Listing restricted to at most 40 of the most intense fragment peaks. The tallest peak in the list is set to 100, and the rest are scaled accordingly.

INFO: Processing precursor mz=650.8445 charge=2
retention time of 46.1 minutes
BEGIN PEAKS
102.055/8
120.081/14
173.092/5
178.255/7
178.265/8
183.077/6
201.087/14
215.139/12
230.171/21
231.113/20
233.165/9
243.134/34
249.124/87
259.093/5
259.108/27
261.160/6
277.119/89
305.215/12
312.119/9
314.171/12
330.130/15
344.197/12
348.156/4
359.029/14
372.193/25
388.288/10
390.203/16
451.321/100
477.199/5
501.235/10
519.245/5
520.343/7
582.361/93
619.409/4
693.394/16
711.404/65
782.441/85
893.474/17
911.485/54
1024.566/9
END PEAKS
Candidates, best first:
1. EFIEAEMK(tmtpro) (prob. 99%)
PTMs: a TMTpro tag on K8
Precursor error: +3.0 ppm
Protein: NAD(P) transhydrogenase, mitochondrial (Nnt, Q61941)
Measured neutral mass: 1299.674 Da
Labelled peaks: y1 = 451.321 | y2 = 582.361 | y3 = 711.404 | y4 = 782.441 | y5 = 911.485 | y6 = 1024.566 | b2 = 277.119 | b3 = 390.203 | b4 = 519.245 | y3-18 = 693.394 | y5-18 = 893.474 | b2-18 = 259.108 | b3-18 = 372.193 | b4-18 = 501.235 | a1 = 102.055 | a2 = 249.124 | int EA-28 = 173.092 | int EA-18 = 183.077 | int EA = 201.087 | int IE-28 = 215.139 | int FI-28 = 233.165 | int IE = 243.134 | int FI = 261.160 | int EAE-18 = 312.119 | int IEA = 314.171 | int EAE = 330.130 | imm F = 120.081 | whole tag = 305.215

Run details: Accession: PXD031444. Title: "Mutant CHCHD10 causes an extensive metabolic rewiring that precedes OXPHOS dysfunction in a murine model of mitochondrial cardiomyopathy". The material is from Mus musculus. The protease here was trypsin. Spectra were recorded on Orbitrap Fusion Lumos using HCD fragmentation.